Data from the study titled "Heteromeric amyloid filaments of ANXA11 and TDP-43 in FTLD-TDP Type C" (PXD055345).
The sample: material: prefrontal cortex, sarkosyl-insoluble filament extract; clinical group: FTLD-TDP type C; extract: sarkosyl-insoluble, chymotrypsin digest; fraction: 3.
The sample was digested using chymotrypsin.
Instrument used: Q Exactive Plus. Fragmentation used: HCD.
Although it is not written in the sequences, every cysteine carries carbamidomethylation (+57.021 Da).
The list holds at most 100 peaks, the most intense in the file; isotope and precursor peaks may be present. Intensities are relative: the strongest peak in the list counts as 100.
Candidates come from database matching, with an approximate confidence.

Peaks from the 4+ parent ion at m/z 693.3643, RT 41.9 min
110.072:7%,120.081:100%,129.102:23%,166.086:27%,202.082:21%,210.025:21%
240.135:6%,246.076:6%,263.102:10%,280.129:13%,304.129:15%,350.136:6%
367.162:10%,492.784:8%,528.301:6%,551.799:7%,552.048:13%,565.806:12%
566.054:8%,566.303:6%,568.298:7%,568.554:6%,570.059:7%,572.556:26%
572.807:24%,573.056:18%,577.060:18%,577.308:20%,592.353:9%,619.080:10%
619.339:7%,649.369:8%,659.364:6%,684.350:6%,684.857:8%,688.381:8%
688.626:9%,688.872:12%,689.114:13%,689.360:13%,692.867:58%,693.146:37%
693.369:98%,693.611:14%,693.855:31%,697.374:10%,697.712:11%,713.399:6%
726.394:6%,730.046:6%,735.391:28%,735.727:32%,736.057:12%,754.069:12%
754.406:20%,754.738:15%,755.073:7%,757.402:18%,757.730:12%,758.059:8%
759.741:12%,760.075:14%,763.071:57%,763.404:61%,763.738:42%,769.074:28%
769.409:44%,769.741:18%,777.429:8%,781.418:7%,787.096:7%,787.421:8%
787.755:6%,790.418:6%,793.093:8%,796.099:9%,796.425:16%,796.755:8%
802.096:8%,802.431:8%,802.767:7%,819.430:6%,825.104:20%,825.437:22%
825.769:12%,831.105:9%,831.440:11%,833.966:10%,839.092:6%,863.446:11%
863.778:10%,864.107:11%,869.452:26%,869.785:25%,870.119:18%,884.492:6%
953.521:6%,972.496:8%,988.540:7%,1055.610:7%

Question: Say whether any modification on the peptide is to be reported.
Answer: No, nothing to report.

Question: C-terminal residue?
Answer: The residue is phenylalanine (F).

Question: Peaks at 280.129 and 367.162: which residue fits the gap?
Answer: Gap: 87.033 | Match: serine (S) | Residue mass: 87.032

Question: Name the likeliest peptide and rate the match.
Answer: GSKNRTIGVAAKNQQITHANNTVSNF
Match probability: 99%

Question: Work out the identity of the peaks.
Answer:
120.081  immonium F
769.409  b22(3+) iso1
735.727  b21(3+) iso1
769.074  b22(3+)
735.391  b21(3+)
166.086  y1
769.741  b22(3+) iso2
689.114  precursor-NH3(4+)
280.129  y2
689.360  precursor-NH3(4+) iso1
736.057  b21(3+) iso2
831.440  b24(3+) iso1
697.712  b20(3+) iso1
367.162  y3
833.966  b16(2+)
263.102  y2-NH3
697.374  b20(3+)
831.105  b24(3+)
592.353  b12(2+)
649.369  b13(2+)
802.431  b23(3+) iso1
492.784  b10(2+)
802.096  b23(3+)
777.429  b15(2+)
110.072  immonium H
802.767  b23(3+) iso2
988.540  b19(2+)
528.301  b11(2+)
884.492  b17(2+)
659.364  b19(3+)
713.399  b14(2+)
350.136  y3-NH3